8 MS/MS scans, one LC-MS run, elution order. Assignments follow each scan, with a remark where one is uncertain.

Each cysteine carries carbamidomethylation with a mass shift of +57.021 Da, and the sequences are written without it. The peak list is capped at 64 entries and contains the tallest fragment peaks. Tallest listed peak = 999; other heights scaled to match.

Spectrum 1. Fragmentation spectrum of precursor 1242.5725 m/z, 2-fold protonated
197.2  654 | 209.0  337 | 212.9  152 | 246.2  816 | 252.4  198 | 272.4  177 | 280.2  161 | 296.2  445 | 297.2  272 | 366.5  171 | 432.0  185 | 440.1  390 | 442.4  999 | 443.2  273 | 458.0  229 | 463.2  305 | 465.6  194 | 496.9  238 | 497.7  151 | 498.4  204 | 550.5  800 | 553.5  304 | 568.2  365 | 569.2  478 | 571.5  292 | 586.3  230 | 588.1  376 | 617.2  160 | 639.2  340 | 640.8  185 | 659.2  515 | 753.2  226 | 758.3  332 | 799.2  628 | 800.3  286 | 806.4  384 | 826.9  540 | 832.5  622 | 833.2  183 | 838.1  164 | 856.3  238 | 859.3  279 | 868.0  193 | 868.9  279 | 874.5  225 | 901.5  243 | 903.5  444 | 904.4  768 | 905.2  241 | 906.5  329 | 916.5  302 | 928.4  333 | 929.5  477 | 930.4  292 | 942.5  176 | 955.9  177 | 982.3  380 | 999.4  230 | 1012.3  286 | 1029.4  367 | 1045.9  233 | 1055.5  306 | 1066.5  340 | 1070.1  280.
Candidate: AHSSGGAACEATGPEPVATCEPVVK selected as M+2
Confidence in the match: 99%
Molecular formula: C102H164N30O38S2
Explained intensity: 31%
Backbone bonds with an ion: 13 of 24
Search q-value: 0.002
What each peak is: b(2) at 209.0, y(2) at 246.2, b(3) at 296.2, b(5) at 440.1, y(4) at 442.4, b(7) at 568.2, y(5) at 571.5, b(8) at 639.2, b(9) at 799.2, b(9) isotope at 800.3, y(7) at 832.5, y(8) at 903.5, b(10) at 928.4, b(11) at 999.4

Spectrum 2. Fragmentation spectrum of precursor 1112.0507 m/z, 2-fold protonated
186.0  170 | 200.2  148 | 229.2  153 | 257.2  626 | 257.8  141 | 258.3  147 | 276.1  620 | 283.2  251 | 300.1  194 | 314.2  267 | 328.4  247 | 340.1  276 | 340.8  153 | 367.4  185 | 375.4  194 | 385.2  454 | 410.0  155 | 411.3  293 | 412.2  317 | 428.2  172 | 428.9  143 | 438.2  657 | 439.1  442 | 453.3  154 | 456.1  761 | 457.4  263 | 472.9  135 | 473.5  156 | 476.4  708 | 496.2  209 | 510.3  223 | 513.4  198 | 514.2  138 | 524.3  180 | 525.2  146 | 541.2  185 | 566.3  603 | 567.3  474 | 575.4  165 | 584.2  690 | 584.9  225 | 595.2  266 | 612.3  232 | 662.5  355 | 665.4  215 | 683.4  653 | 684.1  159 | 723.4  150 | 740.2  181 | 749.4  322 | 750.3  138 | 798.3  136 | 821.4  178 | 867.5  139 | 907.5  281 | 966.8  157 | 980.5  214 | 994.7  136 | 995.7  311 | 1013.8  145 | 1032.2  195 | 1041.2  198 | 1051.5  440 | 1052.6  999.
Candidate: AAGGAGAQVGGSISSGSSASSVTVTR selected as M+1
Confidence in the match: 85%
Alternatives: something unlisted (prob. 15%)
Molecular formula: C88H152N30O37
Explained intensity: 49%
Backbone bonds with an ion: 14 of 25
What each peak is: b(3) at 200.2, a(4) at 229.2, b(4) at 257.2, y(2) at 276.1, y(3) at 375.4, b(6) at 385.2, a(7) at 428.2, b(7)-H2O at 438.2, b(7) at 456.1, y(4) at 476.4, b(8)-H2O at 566.3, y(5) at 575.4, b(8) at 584.2, y(6) at 662.5, b(9)-H2O at 665.4, b(9) at 683.4, b(10)-NH3 at 723.4, y(7) at 749.4, y(7) isotope at 750.3, b(12)-NH3 at 867.5, y(9) at 907.5, b(13)-NH3 at 980.5, y(11) at 1051.5

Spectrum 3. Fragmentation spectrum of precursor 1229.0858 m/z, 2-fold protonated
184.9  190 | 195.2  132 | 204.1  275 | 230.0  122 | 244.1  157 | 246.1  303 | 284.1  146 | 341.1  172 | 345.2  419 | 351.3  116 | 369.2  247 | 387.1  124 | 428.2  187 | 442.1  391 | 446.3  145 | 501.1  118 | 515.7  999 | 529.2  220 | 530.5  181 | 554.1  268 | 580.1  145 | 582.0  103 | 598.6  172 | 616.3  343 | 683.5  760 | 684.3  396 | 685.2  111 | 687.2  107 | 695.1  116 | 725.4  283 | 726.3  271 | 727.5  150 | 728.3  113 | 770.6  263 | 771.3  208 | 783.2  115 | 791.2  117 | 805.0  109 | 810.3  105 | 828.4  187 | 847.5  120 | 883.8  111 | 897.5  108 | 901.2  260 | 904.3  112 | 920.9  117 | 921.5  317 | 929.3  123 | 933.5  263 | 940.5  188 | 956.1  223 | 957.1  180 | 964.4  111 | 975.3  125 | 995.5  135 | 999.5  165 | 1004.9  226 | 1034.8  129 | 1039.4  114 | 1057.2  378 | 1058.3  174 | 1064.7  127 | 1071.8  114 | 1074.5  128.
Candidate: TQDPSSPCTTPSPTTQSPAPSAIK selected as M+1
Confidence in the match: 90%
Molecular formula: C102H166N28O40S
Explained intensity: 31%
Backbone bonds with an ion: 9 of 23
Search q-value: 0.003
What each peak is: b(2) at 230.0, b(3) at 345.2, b(4) at 442.1, y(5) at 515.7, b(5) at 529.2, b(6) at 616.3, y(7) at 683.5, y(7) isotope at 684.3, y(8) at 770.6, y(10) at 999.5

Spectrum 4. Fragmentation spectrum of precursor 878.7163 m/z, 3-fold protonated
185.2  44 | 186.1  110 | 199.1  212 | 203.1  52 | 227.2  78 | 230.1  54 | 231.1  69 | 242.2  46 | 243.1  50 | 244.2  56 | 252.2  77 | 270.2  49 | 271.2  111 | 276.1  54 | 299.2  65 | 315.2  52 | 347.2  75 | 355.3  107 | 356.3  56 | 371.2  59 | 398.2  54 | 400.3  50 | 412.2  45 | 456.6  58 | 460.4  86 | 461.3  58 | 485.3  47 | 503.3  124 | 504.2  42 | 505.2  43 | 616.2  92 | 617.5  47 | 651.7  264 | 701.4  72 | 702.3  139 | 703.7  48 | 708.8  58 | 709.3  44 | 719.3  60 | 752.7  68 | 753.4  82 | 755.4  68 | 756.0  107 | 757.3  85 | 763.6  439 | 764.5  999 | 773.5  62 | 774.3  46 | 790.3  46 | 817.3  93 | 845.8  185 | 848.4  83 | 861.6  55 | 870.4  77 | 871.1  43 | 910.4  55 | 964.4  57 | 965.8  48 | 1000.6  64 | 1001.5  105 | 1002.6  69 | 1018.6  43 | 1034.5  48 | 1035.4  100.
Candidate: GGALEGDSEESVSSN[+0.9840]GGHFAELPCAR
Confidence in the match: 40%
Alternatives: something unlisted (prob. 60%)
What each peak is: b(3) at 186.1, a(4) at 271.2, b(4) at 299.2, y(4) at 503.3, y(4) isotope at 504.2, y(5) at 616.2, y(23)^3+ at 817.3, y(16)^2+ at 845.8

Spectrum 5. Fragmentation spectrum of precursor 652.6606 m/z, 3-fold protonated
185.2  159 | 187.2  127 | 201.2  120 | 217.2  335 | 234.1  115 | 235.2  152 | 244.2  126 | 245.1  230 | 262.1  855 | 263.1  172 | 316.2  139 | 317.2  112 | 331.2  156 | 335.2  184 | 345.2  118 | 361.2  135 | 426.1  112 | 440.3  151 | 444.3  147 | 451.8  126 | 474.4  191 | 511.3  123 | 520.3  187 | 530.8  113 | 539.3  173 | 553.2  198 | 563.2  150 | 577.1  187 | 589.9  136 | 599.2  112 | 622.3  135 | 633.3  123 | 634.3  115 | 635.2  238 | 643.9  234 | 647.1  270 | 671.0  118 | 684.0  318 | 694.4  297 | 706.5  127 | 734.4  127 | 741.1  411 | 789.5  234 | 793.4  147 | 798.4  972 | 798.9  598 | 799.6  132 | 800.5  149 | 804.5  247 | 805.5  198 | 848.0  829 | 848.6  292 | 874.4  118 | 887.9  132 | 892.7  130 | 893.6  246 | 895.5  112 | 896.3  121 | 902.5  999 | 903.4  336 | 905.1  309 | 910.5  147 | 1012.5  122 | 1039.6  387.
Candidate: FNVN[+0.9840]NTILHPEIVECR
Confidence in the match: 60%
Alternatives: FNVNN[+0.9840]TILHPEIVECR (prob. 40%)
What each peak is (top candidate): a(2) at 234.1, b(2)-H2O at 244.2, b(2) at 262.1, y(2) at 335.2, b(3) at 361.2, y(7)^2+ at 451.8, y(8)^2+ at 520.3, y(4) at 563.2, y(9)^2+ at 577.1, y(10)^2+ at 633.3, y(11)^2+ at 684.0, y(12)^2+ at 741.1, y(13)^2+ at 798.4, b(7) at 804.5, y(14)^2+ at 848.0, y(7) at 902.5, y(7) isotope at 903.4, y(15)^2+ at 905.1, y(8) at 1039.6

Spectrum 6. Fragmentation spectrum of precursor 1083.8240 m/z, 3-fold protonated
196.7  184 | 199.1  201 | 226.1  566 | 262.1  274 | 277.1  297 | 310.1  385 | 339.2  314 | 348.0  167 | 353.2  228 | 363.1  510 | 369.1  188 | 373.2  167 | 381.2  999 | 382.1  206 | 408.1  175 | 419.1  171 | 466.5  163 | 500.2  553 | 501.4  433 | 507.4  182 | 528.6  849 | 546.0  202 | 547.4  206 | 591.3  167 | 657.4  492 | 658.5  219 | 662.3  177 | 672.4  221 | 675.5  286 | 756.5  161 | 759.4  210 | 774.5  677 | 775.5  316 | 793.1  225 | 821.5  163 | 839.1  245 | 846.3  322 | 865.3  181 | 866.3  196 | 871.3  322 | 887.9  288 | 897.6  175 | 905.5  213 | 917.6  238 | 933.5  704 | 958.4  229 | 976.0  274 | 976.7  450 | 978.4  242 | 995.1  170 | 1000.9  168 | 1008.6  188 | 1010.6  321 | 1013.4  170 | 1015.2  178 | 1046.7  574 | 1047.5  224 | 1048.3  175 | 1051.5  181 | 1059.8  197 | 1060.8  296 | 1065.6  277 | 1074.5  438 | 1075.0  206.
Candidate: EPTAFEVPQLSVCGGSEDADILSSSGHDTDK selected as M+1
Confidence in the match: 90%
Molecular formula: C135H210N36O55S
Explained intensity: 42%
Backbone bonds with an ion: 12 of 30
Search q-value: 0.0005
What each peak is: a(2) at 199.1, y(2) at 262.1, b(3)-H2O at 310.1, y(3) at 363.1, b(4)-H2O at 381.2, b(4)-H2O isotope at 382.1, b(6)-H2O at 657.4, b(6)-H2O isotope at 658.5, y(6) at 672.4, b(6) at 675.5, y(7) at 759.4, b(7) at 774.5, b(7) isotope at 775.5, b(16)-H2O^2+ at 821.5, y(16)^2+ at 839.1, y(8) at 846.3, b(8) at 871.3, y(9) at 933.5, y(19)^2+ at 976.0, y(10) at 1046.7, y(10) isotope at 1047.5

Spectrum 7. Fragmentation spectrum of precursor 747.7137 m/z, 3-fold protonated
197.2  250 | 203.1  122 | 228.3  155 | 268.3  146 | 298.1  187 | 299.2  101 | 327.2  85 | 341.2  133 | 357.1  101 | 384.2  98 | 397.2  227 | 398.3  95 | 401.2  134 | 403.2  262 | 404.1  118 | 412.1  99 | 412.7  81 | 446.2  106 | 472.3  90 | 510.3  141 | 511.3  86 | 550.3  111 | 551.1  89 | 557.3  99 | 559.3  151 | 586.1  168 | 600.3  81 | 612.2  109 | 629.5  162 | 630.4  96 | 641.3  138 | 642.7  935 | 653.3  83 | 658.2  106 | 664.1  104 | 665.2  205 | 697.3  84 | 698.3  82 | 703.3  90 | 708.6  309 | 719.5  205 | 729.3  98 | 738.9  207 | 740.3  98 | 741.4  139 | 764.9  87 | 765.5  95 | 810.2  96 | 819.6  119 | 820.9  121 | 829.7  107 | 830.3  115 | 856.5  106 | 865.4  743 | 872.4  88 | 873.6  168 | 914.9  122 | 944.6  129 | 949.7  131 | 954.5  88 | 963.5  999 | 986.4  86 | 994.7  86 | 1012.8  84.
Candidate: DSIPVAELSASGPFESHDLLR selected as M+1
Confidence in the match: 99%
Molecular formula: C98H154N26O34
Explained intensity: 31%
Backbone bonds with an ion: 11 of 20
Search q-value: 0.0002
What each peak is: b(2) at 203.1, b(3)-H2O at 298.1, y(3)-NH3 at 384.2, y(3) at 401.2, y(10)^2+ at 586.1, y(11)^2+ at 629.5, y(18)^3+ at 642.7, y(5) at 653.3, y(13)^2+ at 708.6, y(6) at 740.3, y(14)^2+ at 764.9, y(15)^2+ at 829.7, y(16)^2+ at 865.4

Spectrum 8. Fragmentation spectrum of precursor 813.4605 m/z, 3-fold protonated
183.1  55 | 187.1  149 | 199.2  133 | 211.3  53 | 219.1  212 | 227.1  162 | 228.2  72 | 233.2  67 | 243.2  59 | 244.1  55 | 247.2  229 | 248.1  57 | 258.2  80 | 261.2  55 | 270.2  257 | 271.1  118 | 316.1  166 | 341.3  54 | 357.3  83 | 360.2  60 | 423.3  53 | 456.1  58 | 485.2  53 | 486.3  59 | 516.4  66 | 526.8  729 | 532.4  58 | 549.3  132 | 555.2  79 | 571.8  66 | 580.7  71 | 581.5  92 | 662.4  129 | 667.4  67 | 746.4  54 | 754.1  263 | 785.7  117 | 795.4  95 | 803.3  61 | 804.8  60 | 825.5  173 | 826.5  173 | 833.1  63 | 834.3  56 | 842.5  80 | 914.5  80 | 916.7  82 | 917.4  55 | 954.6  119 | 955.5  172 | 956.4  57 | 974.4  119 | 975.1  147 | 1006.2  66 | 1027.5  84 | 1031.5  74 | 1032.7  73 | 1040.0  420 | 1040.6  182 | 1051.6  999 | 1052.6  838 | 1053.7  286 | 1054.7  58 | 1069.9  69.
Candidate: no confident match

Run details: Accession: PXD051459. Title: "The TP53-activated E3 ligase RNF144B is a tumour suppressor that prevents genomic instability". The specimen is from Mus musculus. The study asks which proteins the TP53 target E3 ubiquitin ligase RNF144B controls during suppression of transformation. Oncogene-expressing (E1A and HRas G12V) mouse embryonic fibroblasts carrying a control shRNA against Renilla luciferase or an shRNA against Rnf144b were compared by label-free steady-state proteomics in three biological replicates each. GFP-sorted MEFs lysed in 6 M urea/200 mM ammonium bicarbonate, sonicated, digested with trypsin and Lys-C; 2 µg analysed label-free by LC-MS/MS with a 90 min gradient on an Orbitrap Eclipse; Proteome Discoverer/Mascot search. Proteins were subjected to digestion with trypsin. MS instrument: Orbitrap Eclipse | fragmentation: HCD. Fragment masses are of low resolution, good to about 0.5 m/z.